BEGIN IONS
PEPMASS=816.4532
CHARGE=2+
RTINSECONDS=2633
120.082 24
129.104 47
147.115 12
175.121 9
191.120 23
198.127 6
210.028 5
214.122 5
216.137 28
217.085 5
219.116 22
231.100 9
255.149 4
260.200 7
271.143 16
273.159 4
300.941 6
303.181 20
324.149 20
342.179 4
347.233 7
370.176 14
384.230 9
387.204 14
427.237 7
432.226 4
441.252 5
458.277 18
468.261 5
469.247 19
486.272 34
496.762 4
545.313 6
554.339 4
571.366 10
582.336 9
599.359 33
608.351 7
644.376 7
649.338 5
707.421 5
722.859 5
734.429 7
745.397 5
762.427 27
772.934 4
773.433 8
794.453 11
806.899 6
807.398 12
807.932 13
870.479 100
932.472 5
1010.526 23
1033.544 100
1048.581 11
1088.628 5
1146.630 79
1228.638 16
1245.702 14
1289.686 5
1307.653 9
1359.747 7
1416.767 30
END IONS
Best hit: SKGNVIYPEVLEQR, 99%
Modified residues: none | Elemental formula: C72H118N20O23 | Calculated monoisotopic mass: 1630.8679 Da | Precursor mass error: +14.7 ppm | Bonds covered: 13 of 13 | Protein: Methionine--tRNA ligase (metG, A0AB35FXN5) | Observed mass: 1630.892 Da | Residues the ladder does not order: none
Fragment annotation: y1 at 175.121, y2 at 303.181, y3 at 432.226, y4 at 545.313, y5 at 644.376, y6 at 773.433, y7 at 870.479, y8 at 1033.544, y9 at 1146.630, y10 at 1245.702, y11 at 1359.747, y12 at 1416.767, y13(2+) at 772.934, b2 at 216.137, b3 at 273.159, b4 at 387.204, b5 at 486.272, b6 at 599.359, b7 at 762.427, b2-H2O at 198.127, b3-H2O at 255.149, b4-NH3 at 370.176, b5-H2O at 468.261, b5-NH3 at 469.247, b6-NH3 at 582.336, b7-NH3 at 745.397, a5 at 458.277, a6 at 571.366, a7 at 734.429, parent-NH3(2+) at 807.932, int. NV at 214.122, int. GNV at 271.143, int. GNVI at 384.230

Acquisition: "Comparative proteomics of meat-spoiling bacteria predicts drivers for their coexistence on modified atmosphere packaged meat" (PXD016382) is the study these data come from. Sample details: material: bacterial cells; medium: meat simulation medium; time: exponential growth phase. Enzyme used for proteolysis: trypsin. Measured on Q Exactive HF-X (HCD).